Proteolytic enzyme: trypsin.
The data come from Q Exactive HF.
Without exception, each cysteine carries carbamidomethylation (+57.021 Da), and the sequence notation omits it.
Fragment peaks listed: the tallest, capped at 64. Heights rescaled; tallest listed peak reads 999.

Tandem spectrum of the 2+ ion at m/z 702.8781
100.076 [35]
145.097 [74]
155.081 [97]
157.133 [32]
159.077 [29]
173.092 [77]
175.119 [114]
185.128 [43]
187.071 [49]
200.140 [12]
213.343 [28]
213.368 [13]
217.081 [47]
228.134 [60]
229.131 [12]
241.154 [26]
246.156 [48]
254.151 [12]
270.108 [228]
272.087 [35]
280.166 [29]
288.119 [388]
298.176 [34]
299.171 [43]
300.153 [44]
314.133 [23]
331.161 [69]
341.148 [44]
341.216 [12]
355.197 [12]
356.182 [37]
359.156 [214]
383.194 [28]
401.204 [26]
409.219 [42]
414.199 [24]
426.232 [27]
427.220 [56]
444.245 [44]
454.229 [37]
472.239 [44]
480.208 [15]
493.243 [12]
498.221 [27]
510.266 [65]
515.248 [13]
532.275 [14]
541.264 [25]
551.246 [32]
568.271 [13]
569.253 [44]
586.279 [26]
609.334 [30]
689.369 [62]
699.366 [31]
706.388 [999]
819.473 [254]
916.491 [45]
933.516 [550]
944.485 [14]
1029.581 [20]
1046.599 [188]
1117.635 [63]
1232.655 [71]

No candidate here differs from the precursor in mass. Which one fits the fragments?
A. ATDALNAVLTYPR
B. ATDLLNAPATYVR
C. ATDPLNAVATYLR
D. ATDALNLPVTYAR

D, ATDALNLPVTYAR.

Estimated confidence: 0.99
Peak assignments: 145.097 [a2] | 155.081 [b2-H2O] | 157.133 [int(AL-CO)] | 159.077 [int(DA-CO)] | 173.092 [b2] | 175.119 [y1] | 185.128 [int(AL)] | 187.071 [int(DA)] | 200.140 [int(LN-CO)] | 217.081 [int(TD)] | 228.134 [int(LN)] | 229.131 [y2-NH3] | 246.156 [y2] | 270.108 [b3-H2O] | 280.166 [int(PVT-H2O)] | 288.119 [b3] | 298.176 [int(PVT)] | 299.171 [int(ALN)] | 300.153 [int(DAL)] | 331.161 [a4] | 341.148 [b4-H2O] | 341.216 [int(LNL)] | 359.156 [b4] | 401.204 [int(TDAL)] | 409.219 [y3] | 414.199 [int(DALN)] | 444.245 [a5] | 454.229 [b5-H2O] | 472.239 [b5] | 493.243 [y4-NH3] | 510.266 [y4] | 532.275 [int(PVTYA)] | 568.271 [b6-H2O] | 569.253 [b6-NH3] | 586.279 [b6] | 609.334 [y5] | 699.366 [b7] | 706.388 [y6] | 819.473 [y7] | 916.491 [y8-NH3] | 933.516 [y8] | 1029.581 [y9-NH3] | 1046.599 [y9] | 1117.635 [y10] | 1232.655 [y11]